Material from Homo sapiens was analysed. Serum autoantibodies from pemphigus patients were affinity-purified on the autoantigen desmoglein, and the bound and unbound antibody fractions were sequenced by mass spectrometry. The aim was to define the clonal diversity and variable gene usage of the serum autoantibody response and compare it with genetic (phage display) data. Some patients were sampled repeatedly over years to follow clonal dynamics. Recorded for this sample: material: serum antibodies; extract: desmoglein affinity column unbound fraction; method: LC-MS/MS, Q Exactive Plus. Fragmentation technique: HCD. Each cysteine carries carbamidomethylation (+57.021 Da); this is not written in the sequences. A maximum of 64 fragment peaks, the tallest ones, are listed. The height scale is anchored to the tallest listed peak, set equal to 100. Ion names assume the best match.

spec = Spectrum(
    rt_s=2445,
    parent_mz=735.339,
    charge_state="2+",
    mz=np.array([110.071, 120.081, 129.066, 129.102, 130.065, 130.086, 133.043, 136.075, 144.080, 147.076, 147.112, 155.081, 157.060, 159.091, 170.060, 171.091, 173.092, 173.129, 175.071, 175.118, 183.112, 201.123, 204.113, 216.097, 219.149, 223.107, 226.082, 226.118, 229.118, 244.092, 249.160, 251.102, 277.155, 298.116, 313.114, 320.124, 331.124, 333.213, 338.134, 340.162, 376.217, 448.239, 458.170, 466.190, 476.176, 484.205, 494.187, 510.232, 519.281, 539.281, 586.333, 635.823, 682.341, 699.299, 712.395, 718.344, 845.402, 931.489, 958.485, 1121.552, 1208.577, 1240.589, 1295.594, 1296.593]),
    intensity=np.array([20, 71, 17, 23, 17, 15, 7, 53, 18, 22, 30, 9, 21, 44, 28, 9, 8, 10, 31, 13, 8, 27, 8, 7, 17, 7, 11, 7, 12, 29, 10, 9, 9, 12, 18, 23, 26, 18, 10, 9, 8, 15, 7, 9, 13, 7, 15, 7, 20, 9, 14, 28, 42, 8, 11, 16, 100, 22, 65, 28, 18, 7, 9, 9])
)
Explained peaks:
y1-H2O: 129.102
y1-NH3: 130.086
imm. Y: 136.075
a2: 147.076
y1: 147.112
b2-H2O: 157.060
b2: 175.071
internal SY-CO: 223.107
b3-H2O: 244.092
internal YI-CO: 249.160
internal SY: 251.102
internal YI: 277.155
internal SSY-H2O: 320.124
b4-H2O: 331.124
y3: 333.213
internal SSY: 338.134
y4: 448.239
b5-H2O: 494.187
y5: 519.281
y6: 682.341
y7: 845.402
y8: 958.485
y9: 1121.552
y10: 1208.577
Putative peptide: SSSSYIYYADSVK
Assignment confidence: 0.90
Modifications: none; Explained intensity: 52%; Source protein: Immunoglobulin heavy variable 3-21 (IGHV3-21, A0A0B4J1V1); Protein's organism: Homo sapiens; Order taken from the database: S11-V12